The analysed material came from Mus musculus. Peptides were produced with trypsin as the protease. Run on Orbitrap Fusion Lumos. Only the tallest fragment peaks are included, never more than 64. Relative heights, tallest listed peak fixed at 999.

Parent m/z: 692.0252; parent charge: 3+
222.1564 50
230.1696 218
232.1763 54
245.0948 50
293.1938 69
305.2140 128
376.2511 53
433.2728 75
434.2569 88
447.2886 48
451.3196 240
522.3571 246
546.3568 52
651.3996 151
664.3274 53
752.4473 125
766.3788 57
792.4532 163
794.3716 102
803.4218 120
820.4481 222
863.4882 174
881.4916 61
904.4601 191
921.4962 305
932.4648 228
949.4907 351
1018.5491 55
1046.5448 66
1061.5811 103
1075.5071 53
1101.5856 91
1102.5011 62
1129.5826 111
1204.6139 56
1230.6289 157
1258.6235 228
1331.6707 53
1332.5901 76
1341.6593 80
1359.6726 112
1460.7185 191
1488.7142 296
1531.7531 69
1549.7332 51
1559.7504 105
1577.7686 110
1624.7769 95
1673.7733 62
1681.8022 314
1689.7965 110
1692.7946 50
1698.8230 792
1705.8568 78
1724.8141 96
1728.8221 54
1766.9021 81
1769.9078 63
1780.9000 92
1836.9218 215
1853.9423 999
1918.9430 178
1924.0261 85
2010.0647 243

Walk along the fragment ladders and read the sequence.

For precursor m/z 692.0252 and charge 3+: neutral mass 2073.054 Da.

From the C-terminus, the y series, with water plus one proton (19.018) as its origin:
y1 451.3196: +432.3018 = K(+304.21)
y2 522.3571: +71.0375 = A
y3 651.3996: +129.0425 = E
y4 752.4473: +101.0477 = T
y5 881.4916: +129.0443 = E
Interval from the last y ion to the full peptide (MH+): 1192.57 = an unread stretch

b ladder, read from the N-terminal end, beginning with a proton (1.007):
b1 434.2569: +433.2496 = E with the terminal +304.21
b? 820.4481: +386.1912 = an unread stretch
b? 949.4907: +129.0426 = E
b? 1046.5448: +97.0541 = P

From b 1046.5448, y 881.4916 and the neutral mass: 147.03 = M(+15.99)

What the steps support is (tmtpro)-E[386.1912]EPM(ox)ETEAK(tmtpro); they leave the rest open.

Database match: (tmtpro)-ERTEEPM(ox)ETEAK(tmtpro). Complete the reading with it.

The gap of 386.1912 is RTE, calculated 386.191.
Whole peptide: calculated 2073.055 Da, measured 2073.054.

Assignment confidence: 99%
Peaks accounted for:
m/z 305.2140: whole tag
m/z 434.2569: b1+
m/z 451.3196: y1+
m/z 522.3571: y2+
m/z 651.3996: y3+
m/z 752.4473: y4+
m/z 792.4532: a4+
m/z 803.4218: b4-NH3+
m/z 820.4481: b4+
m/z 881.4916: y5+
m/z 921.4962: a5+
m/z 932.4648: b5-NH3+
m/z 949.4907: b5+
m/z 1018.5491: a6+
m/z 1046.5448: b6+
m/z 1061.5811: y7-CH4SO+
m/z 1129.5826: b7-CH4SO+
m/z 1258.6235: b8-CH4SO+
m/z 1359.6726: b9-CH4SO+
m/z 1488.7142: b10-CH4SO+
m/z 1559.7504: b11-CH4SO+